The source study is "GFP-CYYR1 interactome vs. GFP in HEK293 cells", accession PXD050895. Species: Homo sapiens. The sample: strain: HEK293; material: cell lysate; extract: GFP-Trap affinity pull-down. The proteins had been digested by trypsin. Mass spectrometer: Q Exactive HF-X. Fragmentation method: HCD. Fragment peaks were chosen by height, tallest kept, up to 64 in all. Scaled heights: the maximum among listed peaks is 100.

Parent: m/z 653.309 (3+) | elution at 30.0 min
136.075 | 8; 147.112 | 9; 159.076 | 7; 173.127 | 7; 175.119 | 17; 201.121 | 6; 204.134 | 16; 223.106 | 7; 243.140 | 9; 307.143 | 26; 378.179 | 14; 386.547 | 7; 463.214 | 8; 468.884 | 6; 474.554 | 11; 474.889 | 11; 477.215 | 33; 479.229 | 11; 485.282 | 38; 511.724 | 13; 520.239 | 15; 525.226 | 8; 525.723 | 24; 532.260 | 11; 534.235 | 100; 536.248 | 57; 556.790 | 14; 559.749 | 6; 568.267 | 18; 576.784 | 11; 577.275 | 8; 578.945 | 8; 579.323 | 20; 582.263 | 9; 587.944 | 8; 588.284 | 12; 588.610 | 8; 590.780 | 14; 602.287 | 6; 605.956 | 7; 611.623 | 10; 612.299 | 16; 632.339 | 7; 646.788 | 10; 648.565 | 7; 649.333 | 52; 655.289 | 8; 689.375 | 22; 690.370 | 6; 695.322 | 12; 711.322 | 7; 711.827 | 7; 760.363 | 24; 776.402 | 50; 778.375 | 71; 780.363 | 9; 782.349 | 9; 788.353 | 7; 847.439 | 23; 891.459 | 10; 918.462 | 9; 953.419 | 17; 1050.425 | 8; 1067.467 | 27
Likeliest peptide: TGVHHYSGNNIELGTACGK
Conf.: confident, 99%
Not ruled out: nothing close
PTMs: none
Elemental formula: C82H128N26O28S
Monoisotopic mass: 1956.9112 Da
Bond coverage: 14 of 18
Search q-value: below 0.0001
Protein match: Large ribosomal subunit protein eL30 (RPL30, P62888)
Protein positions: 69-87
Protein's organism: Homo sapiens
Neutral mass: 1956.905 Da
Stretches of unproven order: T1-G2, V3-H5, G8-N9
Labelled peaks:
147.112,y1
204.134,y2
307.143,y3
378.179,y4
479.229,y5
536.248,y6
649.333,y7
778.375,y8
891.459,y9
159.076,b2
532.260,b5
695.322,b6
782.349,b7
953.419,b9
477.215,b9^2+
1067.467,b10
534.235,b10^2+
590.780,b11^2+
655.289,b12^2+
760.363,y8-18
1050.425,b10-17
525.226,b10-18^2+
525.723,b10-17^2+
582.263,b11-17^2+
646.788,b12-17^2+
136.075,immonium Y